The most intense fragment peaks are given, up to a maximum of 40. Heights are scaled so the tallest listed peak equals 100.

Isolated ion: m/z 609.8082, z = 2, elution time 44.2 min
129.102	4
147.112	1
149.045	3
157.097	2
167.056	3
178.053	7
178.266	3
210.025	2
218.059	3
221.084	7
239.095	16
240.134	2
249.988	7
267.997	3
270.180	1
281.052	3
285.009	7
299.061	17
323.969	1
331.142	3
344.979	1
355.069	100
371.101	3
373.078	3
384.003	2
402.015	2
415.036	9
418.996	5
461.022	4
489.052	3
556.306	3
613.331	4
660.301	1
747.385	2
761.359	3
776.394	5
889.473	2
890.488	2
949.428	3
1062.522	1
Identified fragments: 129.102 (a1+); 949.428 (y9+); 761.359 (y7+); 157.097 (b1+); 1062.522 (y10+); 660.301 (y6+); 270.180 (b2+)
Putative IDs:
1. (carb)-IISTTNGGQER: 40%
Neutral mass: 1217.602 Da

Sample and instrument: The analysed material came from Mus musculus. Protein cleavage by trypsin. Instrument: Orbitrap Fusion Lumos, HCD.